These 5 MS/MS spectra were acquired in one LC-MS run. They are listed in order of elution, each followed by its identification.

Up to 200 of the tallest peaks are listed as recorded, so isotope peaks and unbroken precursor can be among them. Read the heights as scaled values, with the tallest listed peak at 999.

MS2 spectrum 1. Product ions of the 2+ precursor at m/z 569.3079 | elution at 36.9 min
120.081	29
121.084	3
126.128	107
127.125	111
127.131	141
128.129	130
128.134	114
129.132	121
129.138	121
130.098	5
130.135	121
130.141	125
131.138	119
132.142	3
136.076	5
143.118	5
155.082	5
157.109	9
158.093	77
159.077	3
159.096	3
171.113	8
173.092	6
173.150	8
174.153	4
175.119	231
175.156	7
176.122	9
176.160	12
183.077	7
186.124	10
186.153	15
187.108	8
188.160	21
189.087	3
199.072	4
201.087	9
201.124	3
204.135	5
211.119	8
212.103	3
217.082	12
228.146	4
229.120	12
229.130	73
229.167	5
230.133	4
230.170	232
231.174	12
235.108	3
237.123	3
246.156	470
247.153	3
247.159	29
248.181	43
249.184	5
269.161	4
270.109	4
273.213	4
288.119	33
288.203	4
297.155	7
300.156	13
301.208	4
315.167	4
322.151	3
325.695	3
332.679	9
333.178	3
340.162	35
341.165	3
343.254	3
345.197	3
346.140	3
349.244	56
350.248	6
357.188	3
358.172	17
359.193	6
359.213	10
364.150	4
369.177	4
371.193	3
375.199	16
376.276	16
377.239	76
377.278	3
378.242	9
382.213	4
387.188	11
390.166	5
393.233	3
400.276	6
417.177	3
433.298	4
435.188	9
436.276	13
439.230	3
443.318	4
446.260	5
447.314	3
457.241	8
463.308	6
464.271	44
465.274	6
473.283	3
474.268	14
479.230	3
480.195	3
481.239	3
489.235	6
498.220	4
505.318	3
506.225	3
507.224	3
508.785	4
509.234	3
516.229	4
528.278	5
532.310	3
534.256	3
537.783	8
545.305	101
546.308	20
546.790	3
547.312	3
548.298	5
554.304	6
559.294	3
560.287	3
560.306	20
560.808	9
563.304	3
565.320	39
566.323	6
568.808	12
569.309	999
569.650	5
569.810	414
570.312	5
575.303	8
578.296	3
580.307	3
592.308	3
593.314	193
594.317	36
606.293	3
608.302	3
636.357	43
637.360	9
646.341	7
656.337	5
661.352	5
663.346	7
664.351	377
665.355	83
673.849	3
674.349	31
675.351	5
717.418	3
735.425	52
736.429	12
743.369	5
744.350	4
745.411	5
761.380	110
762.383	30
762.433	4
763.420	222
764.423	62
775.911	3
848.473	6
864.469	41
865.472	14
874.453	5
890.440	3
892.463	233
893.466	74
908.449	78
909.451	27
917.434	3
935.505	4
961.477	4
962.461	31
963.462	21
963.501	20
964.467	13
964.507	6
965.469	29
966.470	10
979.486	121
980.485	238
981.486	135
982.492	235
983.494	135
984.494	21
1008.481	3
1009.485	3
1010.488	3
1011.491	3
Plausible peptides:
  [TMT6plex]-FSEAVEAR | 0.99
Theoretical neutral mass: 1136.6029 Da
Share of listed intensity explained: 79%
Order taken from the database: none
Matched peaks: 120.081 (imm F), 121.084 (imm F 13C), 126.128 (reporter ion), 127.125 (reporter ion), 127.131 (reporter ion), 128.129 (reporter ion), 128.134 (reporter ion), 129.132 (reporter ion), 129.138 (reporter ion), 130.135 (reporter ion), 130.141 (reporter ion), 131.138 (reporter ion), 132.142 (reporter ion 13C), 143.118 (internal AV-CO), 157.109 (y1-H2O), 158.093 (y1-NH3), 159.096 (y1-NH3 13C), 171.113 (internal AV), 173.092 (internal EA-CO), 175.119 (y1), 176.122 (y1 13C), 183.077 (internal EA-H2O), 189.087 (internal SE-CO), 199.072 (internal SE-H2O), 201.087 (internal EA), 201.124 (internal VE-CO), 217.082 (internal SE), 228.146 (y2-H2O), 229.120 (internal VE), 229.130 (y2-NH3), 230.133 (y2-NH3 13C), 230.170 (cleaved tag), 231.174 (cleaved tag 13C), 246.156 (y2), 247.159 (y2 13C), 270.109 (internal SEA-H2O), 288.119 (internal SEA), 300.156 (internal EAV), 349.244 (a1), 350.248 (a1 13C), 357.188 (y3-H2O), 358.172 (y3-NH3), 371.193 (internal AVEA), 375.199 (y3), 377.239 (b1), 378.242 (b1 13C), 387.188 (internal SEAV), 436.276 (a2), 446.260 (b2-H2O), 457.241 (y4-NH3), 464.271 (b2), 465.274 (b2 13C), 474.268 (y4), 528.278 (y5-NH3), 545.305 (y5), 546.308 (y5 13C), 547.312 (y5 13C2), 560.306 (prec-H2O(2+)), 560.808 (prec-H2O(2+) 13C), 565.320 (a3), 566.323 (a3 13C), 569.309 (prec(2+)), 569.810 (prec(2+) 13C), 570.312 (prec(2+) 13C2), 575.303 (b3-H2O), 593.314 (b3), 594.317 (b3 13C), 636.357 (a4), 637.360 (a4 13C), 646.341 (b4-H2O), 656.337 (y6-H2O), 664.351 (b4), 665.355 (b4 13C), 674.349 (y6), 675.351 (y6 13C), 735.425 (a5), 736.429 (a5 13C), 743.369 (y7-H2O), 744.350 (y7-NH3), 745.411 (b5-H2O), 761.380 (y7), 762.383 (y7 13C), 763.420 (b5), 764.423 (b5 13C), 864.469 (a6), 865.472 (a6 13C), 874.453 (b6-H2O), 892.463 (b6), 893.466 (b6 13C), 935.505 (a7), 963.501 (b7), 964.507 (b7 13C)

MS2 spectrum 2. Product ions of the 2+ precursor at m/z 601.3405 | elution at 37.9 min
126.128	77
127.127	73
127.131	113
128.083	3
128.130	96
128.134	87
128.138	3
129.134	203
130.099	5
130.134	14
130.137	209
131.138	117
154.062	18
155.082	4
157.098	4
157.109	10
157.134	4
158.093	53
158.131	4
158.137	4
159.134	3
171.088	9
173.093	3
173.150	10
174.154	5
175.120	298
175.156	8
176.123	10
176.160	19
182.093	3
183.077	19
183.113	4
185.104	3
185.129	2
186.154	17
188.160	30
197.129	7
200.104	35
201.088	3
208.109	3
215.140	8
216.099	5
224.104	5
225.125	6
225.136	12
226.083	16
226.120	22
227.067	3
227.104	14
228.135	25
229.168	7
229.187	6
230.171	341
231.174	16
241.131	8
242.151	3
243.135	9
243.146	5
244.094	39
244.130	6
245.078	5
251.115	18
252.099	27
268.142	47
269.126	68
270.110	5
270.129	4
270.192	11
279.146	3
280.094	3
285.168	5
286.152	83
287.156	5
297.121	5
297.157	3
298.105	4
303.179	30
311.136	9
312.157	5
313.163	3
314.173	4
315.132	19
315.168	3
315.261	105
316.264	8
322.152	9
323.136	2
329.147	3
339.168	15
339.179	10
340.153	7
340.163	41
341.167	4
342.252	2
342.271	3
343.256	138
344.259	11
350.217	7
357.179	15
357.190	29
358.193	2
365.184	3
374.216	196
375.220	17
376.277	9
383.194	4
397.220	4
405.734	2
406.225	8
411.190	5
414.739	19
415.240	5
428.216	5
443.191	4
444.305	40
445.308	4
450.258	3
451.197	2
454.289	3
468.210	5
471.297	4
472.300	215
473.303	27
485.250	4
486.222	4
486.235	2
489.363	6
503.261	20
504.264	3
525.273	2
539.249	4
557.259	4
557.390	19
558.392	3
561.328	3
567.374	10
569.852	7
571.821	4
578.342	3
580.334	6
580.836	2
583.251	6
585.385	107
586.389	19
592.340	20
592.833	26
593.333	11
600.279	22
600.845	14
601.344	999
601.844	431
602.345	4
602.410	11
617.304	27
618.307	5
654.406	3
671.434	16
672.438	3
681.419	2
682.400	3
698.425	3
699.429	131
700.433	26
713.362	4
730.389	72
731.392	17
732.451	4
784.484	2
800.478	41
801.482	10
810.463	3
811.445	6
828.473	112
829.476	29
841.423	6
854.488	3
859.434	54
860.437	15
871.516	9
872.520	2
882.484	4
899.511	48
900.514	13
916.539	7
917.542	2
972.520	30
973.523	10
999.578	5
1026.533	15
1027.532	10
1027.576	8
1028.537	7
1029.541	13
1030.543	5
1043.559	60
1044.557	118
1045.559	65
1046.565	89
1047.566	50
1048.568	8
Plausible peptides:
  [TMT6plex]-LELNEAQR | 0.99
Theoretical neutral mass: 1200.6665 Da
Share of listed intensity explained: 81%
Order taken from the database: none
Matched peaks: 126.128 (reporter ion), 127.127 (reporter ion), 127.131 (reporter ion), 128.130 (reporter ion), 128.134 (reporter ion), 128.138 (reporter ion), 129.134 (reporter ion), 130.134 (reporter ion), 130.137 (reporter ion), 131.138 (reporter ion), 157.109 (y1-H2O), 158.093 (y1-NH3), 173.093 (internal EA-CO), 175.120 (y1), 176.123 (y1 13C), 183.077 (internal EA-H2O), 200.104 (internal AQ), 201.088 (internal EA), 215.140 (internal EL-CO), 216.099 (internal NE-CO), 225.125 (internal EL-H2O), 226.083 (internal NE-H2O), 228.135 (internal LN), 230.171 (cleaved tag), 231.174 (cleaved tag 13C), 243.135 (internal EL), 244.094 (internal NE), 285.168 (y2-H2O), 286.152 (y2-NH3), 287.156 (y2-NH3 13C), 297.121 (internal NEA-H2O), 303.179 (y2), 311.136 (internal EAQ-H2O), 315.132 (internal NEA), 315.261 (a1), 316.264 (a1 13C), 329.147 (internal EAQ), 339.168 (internal ELN-H2O), 343.256 (b1), 344.259 (b1 13C), 357.179 (internal ELN), 357.190 (y3-NH3), 358.193 (y3-NH3 13C), 374.216 (y3), 375.220 (y3 13C), 428.216 (internal LNEA), 443.191 (internal NEAQ), 444.305 (a2), 445.308 (a2 13C), 454.289 (b2-H2O), 472.300 (b2), 473.303 (b2 13C), 485.250 (y4-H2O), 486.222 (internal ELNE), 486.235 (y4-NH3), 503.261 (y4), 504.264 (y4 13C), 557.390 (a3), 558.392 (a3 13C), 567.374 (b3-H2O), 585.385 (b3), 586.389 (b3 13C), 592.340 (prec-H2O(2+)), 592.833 (prec-NH3(2+)), 593.333 (prec-NH3(2+) 13C), 601.344 (prec(2+)), 601.844 (prec(2+) 13C), 602.345 (prec(2+) 13C2), 617.304 (y5), 618.307 (y5 13C), 671.434 (a4), 672.438 (a4 13C), 681.419 (b4-H2O), 682.400 (b4-NH3), 699.429 (b4), 700.433 (b4 13C), 713.362 (y6-NH3), 730.389 (y6), 731.392 (y6 13C), 800.478 (a5), 801.482 (a5 13C), 810.463 (b5-H2O), 811.445 (b5-NH3), 828.473 (b5), 829.476 (b5 13C), 841.423 (y7-H2O), 859.434 (y7), 860.437 (y7 13C), 871.516 (a6), 872.520 (a6 13C), 882.484 (b6-NH3), 899.511 (b6), 900.514 (b6 13C), 999.578 (a7), 1027.576 (b7)

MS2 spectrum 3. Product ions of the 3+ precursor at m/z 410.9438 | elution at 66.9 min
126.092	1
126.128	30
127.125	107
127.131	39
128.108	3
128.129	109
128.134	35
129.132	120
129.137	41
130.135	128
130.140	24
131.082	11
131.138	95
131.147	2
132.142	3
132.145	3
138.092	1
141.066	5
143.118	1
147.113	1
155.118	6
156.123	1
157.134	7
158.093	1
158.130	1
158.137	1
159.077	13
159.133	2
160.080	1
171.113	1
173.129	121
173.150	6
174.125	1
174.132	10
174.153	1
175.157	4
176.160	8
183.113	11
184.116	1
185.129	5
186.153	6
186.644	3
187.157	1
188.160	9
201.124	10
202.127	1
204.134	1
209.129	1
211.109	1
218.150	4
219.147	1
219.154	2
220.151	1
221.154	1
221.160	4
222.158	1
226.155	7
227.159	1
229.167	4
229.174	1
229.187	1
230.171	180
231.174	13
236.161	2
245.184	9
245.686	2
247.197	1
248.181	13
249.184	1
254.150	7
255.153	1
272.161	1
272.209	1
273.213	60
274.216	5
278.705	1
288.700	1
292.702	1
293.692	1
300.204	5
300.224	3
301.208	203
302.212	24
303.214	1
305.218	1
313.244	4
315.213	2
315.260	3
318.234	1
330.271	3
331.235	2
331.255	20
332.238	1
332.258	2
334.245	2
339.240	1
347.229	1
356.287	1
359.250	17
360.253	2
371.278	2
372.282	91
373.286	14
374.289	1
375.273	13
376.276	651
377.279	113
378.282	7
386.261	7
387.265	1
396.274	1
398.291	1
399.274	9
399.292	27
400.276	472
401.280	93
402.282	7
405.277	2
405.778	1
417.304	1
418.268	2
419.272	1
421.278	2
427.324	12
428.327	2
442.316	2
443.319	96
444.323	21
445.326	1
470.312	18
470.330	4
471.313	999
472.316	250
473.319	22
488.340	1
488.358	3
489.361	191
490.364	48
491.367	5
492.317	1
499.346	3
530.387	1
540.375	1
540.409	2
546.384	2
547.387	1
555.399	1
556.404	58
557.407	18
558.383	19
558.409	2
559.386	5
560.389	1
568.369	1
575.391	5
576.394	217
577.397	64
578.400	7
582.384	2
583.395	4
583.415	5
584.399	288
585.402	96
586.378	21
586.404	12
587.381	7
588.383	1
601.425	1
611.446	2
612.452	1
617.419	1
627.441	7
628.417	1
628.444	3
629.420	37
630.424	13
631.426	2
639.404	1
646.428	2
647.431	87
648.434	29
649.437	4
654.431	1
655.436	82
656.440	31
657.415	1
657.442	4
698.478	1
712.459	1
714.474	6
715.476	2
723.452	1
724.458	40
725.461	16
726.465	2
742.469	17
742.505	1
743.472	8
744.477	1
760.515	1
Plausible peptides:
  [TMT6plex]-AVAIASLK[TMT6plex] | 0.99
Theoretical neutral mass: 1229.8113 Da
Share of listed intensity explained: 94%
Order taken from the database: none
Matched peaks: 126.128 (reporter ion), 127.125 (reporter ion), 127.131 (reporter ion), 128.129 (reporter ion), 128.134 (reporter ion), 129.132 (reporter ion), 129.137 (reporter ion), 130.135 (reporter ion), 130.140 (reporter ion), 131.082 (internal AS-CO), 131.138 (reporter ion), 131.147 (reporter ion), 132.142 (reporter ion 13C), 141.066 (internal AS-H2O), 143.118 (internal VA-CO), 157.134 (internal AI-CO), 158.137 (internal AI-CO 13C), 159.077 (internal AS), 160.080 (internal AS 13C), 171.113 (internal VA), 173.129 (internal SL-CO), 174.132 (internal SL-CO 13C), 183.113 (internal SL-H2O), 184.116 (internal SL-H2O 13C), 185.129 (internal AI), 201.124 (internal SL), 202.127 (internal SL 13C), 230.171 (cleaved tag), 231.174 (cleaved tag 13C), 245.184 (y2(2+)), 245.686 (y2(2+) 13C), 254.150 (internal IAS-H2O), 255.153 (internal IAS-H2O 13C), 272.161 (internal IAS), 273.213 (a1), 274.216 (a1 13C), 288.700 (y3(2+)), 301.208 (b1), 302.212 (b1 13C), 303.214 (b1 13C2), 315.213 (y4-H2O(2+)), 359.250 (y1-NH3), 360.253 (y1-NH3 13C), 372.282 (a2), 373.286 (a2 13C), 374.289 (a2 13C2), 376.276 (y1), 377.279 (y1 13C), 378.282 (y1 13C2), 400.276 (b2), 401.280 (b2 13C), 402.282 (b2 13C2), 443.319 (a3), 444.323 (a3 13C), 445.326 (a3 13C2), 471.313 (b3), 472.316 (b3 13C), 473.319 (b3 13C2), 489.361 (y2), 490.364 (y2 13C), 491.367 (y2 13C2), 556.404 (a4), 557.407 (a4 13C), 558.383 (y3-H2O), 558.409 (a4 13C2), 559.386 (y3-H2O 13C), 560.389 (y3-H2O 13C2), 576.394 (y3), 577.397 (y3 13C), 578.400 (y3 13C2), 584.399 (b4), 585.402 (b4 13C), 586.404 (b4 13C2), 627.441 (a5), 628.444 (a5 13C), 629.420 (y4-H2O), 630.424 (y4-H2O 13C), 631.426 (y4-H2O 13C2), 647.431 (y4), 648.434 (y4 13C), 649.437 (y4 13C2), 655.436 (b5), 656.440 (b5 13C), 657.442 (b5 13C2), 714.474 (a6), 715.476 (a6 13C), 724.458 (b6-H2O), 725.461 (b6-H2O 13C), 726.465 (b6-H2O 13C2), 742.469 (b6), 742.505 (y5-H2O), 743.472 (b6 13C), 744.477 (b6 13C2), 760.515 (y5)

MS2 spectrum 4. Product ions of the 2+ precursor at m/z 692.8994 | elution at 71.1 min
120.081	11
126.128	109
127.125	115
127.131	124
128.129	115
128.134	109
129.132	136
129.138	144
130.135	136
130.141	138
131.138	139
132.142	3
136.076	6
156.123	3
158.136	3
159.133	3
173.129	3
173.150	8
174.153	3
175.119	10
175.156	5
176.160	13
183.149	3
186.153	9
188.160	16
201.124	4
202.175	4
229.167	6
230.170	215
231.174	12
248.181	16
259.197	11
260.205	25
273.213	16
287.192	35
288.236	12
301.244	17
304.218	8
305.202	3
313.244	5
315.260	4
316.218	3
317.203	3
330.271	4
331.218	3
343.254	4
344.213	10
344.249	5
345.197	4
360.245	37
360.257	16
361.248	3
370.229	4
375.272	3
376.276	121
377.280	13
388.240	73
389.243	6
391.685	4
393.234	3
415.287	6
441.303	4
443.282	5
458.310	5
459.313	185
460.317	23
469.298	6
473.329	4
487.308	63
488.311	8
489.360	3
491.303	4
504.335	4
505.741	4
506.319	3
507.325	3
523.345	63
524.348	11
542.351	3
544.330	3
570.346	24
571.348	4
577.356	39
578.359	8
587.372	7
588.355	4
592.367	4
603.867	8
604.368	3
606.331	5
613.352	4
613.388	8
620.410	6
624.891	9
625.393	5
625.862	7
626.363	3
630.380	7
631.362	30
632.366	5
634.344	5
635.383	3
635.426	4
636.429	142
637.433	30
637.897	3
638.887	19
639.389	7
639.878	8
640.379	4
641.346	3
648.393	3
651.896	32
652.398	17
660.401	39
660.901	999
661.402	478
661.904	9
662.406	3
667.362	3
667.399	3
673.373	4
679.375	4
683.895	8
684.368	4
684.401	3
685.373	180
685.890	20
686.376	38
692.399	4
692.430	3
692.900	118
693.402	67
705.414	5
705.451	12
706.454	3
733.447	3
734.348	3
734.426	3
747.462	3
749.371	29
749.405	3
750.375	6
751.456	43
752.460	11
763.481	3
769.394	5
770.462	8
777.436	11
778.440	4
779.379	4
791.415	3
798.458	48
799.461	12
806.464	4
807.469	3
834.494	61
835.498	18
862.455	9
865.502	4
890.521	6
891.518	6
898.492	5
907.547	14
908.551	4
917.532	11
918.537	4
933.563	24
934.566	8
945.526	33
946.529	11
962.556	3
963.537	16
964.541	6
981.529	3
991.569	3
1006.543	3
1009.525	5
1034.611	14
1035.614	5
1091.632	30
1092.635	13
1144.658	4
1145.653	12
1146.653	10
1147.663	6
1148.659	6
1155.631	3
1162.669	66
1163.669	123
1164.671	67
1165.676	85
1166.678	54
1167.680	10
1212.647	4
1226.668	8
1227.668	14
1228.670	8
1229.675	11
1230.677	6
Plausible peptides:
  [TMT6plex]-GTVM[Oxidation]DLFK[TMT6plex] | 0.99
Theoretical neutral mass: 1383.7838 Da
Share of listed intensity explained: 77%
Order taken from the database: none
Matched peaks: 120.081 (imm F), 126.128 (reporter ion), 127.125 (reporter ion), 127.131 (reporter ion), 128.129 (reporter ion), 128.134 (reporter ion), 129.132 (reporter ion), 129.138 (reporter ion), 130.135 (reporter ion), 130.141 (reporter ion), 131.138 (reporter ion), 132.142 (reporter ion 13C), 230.170 (cleaved tag), 231.174 (cleaved tag 13C), 259.197 (a1), 287.192 (b1), 360.245 (a2), 361.248 (a2 13C), 370.229 (b2-H2O), 376.276 (y1), 377.280 (y1 13C), 388.240 (b2), 389.243 (b2 13C), 459.313 (a3), 460.317 (a3 13C), 469.298 (b3-H2O), 487.308 (b3), 488.311 (b3 13C), 506.319 (y2-NH3), 523.345 (y2), 524.348 (y2 13C), 570.346 (b4-CH4SO), 571.348 (b4-CH4SO 13C), 634.344 (b4), 636.429 (y3), 637.433 (y3 13C), 660.901 (prec-CH4SO(2+)), 661.402 (prec-CH4SO(2+) 13C), 661.904 (prec-CH4SO(2+) 13C2), 662.406 (prec-CH4SO(2+) 13C3), 683.895 (prec-H2O(2+)), 684.401 (prec-H2O(2+) 13C), 685.373 (b5-CH4SO), 686.376 (b5-CH4SO 13C), 692.900 (prec(2+)), 693.402 (prec(2+) 13C), 733.447 (y4-H2O), 734.426 (y4-NH3), 749.371 (b5), 750.375 (b5 13C), 751.456 (y4), 752.460 (y4 13C), 798.458 (b6-CH4SO), 799.461 (b6-CH4SO 13C), 834.494 (y5-CH4SO), 835.498 (y5-CH4SO 13C), 862.455 (b6), 898.492 (y5), 933.563 (y6-CH4SO), 934.566 (y6-CH4SO 13C), 945.526 (b7-CH4SO), 946.529 (b7-CH4SO 13C), 981.529 (a7), 1009.525 (b7), 1034.611 (y7-CH4SO), 1035.614 (y7-CH4SO 13C)

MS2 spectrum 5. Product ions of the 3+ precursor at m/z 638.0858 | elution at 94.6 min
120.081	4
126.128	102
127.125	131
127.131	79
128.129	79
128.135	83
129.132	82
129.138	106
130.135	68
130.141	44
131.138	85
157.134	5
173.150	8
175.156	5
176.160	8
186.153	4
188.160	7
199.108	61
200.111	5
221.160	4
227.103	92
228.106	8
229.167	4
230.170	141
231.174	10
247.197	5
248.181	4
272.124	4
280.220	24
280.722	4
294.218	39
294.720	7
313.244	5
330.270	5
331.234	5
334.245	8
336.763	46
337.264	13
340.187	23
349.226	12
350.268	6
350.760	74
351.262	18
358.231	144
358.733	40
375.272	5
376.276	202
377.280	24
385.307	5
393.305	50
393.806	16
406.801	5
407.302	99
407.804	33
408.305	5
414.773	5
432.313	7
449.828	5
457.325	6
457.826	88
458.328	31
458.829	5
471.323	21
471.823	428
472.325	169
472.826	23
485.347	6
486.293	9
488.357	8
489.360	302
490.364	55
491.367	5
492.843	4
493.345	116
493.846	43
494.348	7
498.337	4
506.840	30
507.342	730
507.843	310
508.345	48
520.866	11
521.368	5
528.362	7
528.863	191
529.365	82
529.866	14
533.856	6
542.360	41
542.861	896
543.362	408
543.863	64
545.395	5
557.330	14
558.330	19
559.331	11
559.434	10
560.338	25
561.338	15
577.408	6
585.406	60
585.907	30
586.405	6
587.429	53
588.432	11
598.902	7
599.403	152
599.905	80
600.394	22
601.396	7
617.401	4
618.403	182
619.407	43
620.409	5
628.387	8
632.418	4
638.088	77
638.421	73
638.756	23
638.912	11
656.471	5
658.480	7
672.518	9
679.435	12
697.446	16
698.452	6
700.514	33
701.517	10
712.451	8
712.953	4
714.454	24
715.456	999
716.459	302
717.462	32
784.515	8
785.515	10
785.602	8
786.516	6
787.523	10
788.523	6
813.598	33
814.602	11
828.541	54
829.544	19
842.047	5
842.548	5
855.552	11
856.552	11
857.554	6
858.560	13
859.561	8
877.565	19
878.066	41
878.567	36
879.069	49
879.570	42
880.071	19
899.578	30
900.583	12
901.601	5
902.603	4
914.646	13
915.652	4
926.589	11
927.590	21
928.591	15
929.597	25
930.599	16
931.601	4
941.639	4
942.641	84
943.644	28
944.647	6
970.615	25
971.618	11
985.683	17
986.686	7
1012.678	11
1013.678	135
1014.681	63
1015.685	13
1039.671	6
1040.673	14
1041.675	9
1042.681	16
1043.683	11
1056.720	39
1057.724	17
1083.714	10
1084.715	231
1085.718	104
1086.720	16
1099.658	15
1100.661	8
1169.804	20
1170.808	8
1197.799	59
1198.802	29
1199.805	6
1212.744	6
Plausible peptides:
  [TMT6plex]-K[TMT6plex]LLEAAIPELK[TMT6plex] | 0.99
Theoretical neutral mass: 1911.2377 Da
Share of listed intensity explained: 83%
Order taken from the database: none
Matched peaks: 126.128 (reporter ion), 127.125 (reporter ion), 127.131 (reporter ion), 128.129 (reporter ion), 128.135 (reporter ion), 129.132 (reporter ion), 129.138 (reporter ion), 130.135 (reporter ion), 130.141 (reporter ion), 131.138 (reporter ion), 199.108 (internal PE-CO), 200.111 (internal PE-CO 13C), 227.103 (internal PE), 228.106 (internal PE 13C), 230.170 (cleaved tag), 231.174 (cleaved tag 13C), 272.124 (internal EAA), 294.218 (b1(2+)), 294.720 (b1(2+) 13C), 340.187 (internal IPE), 349.226 (y4-H2O(2+)), 350.760 (b2(2+)), 351.262 (b2(2+) 13C), 358.231 (y4(2+)), 358.733 (y4(2+) 13C), 376.276 (y1), 377.280 (y1 13C), 407.302 (b3(2+)), 407.804 (b3(2+) 13C), 408.305 (b3(2+) 13C2), 414.773 (y5(2+)), 471.823 (b4(2+)), 472.325 (b4(2+) 13C), 472.826 (b4(2+) 13C2), 489.360 (y2), 490.364 (y2 13C), 491.367 (y2 13C2), 498.337 (b5-H2O(2+)), 507.342 (b5(2+)), 507.843 (b5(2+) 13C), 508.345 (b5(2+) 13C2), 533.856 (b6-H2O(2+)), 542.861 (b6(2+)), 543.362 (b6(2+) 13C), 543.863 (b6(2+) 13C2), 559.434 (a1), 587.429 (b1), 588.432 (b1 13C), 599.403 (b7(2+)), 599.905 (b7(2+) 13C), 600.394 (y3-H2O), 601.396 (y3-H2O 13C), 618.403 (y3), 619.407 (y3 13C), 620.409 (y3 13C2), 632.418 (prec-NH3(3+)), 638.088 (prec(3+)), 638.421 (prec(3+) 13C), 638.756 (prec(3+) 13C2), 672.518 (a2), 697.446 (y4-H2O), 698.452 (y4-H2O 13C), 700.514 (b2), 701.517 (b2 13C), 712.451 (b9(2+)), 712.953 (b9(2+) 13C), 715.456 (y4), 716.459 (y4 13C), 717.462 (y4 13C2), 785.602 (a3), 813.598 (b3), 814.602 (b3 13C), 828.541 (y5), 829.544 (y5 13C), 899.578 (y6), 900.583 (y6 13C), 914.646 (a4), 915.652 (a4 13C), 942.641 (b4), 943.644 (b4 13C), 944.647 (b4 13C2), 970.615 (y7), 971.618 (y7 13C), 985.683 (a5), 986.686 (a5 13C), 1013.678 (b5), 1014.681 (b5 13C), 1015.685 (b5 13C2), 1056.720 (a6), 1057.724 (a6 13C), 1084.715 (b6), 1085.718 (b6 13C), 1086.720 (b6 13C2), 1099.658 (y8), 1100.661 (y8 13C), 1169.804 (a7), 1170.808 (a7 13C), 1197.799 (b7), 1198.802 (b7 13C), 1199.805 (b7 13C2), 1212.744 (y9)

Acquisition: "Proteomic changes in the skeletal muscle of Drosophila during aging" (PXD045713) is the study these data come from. This sample is of Drosophila melanogaster origin. The peptides come from proteins digested with trypsin. Peptides were fragmented with HCD and the spectra were recorded on Orbitrap Fusion.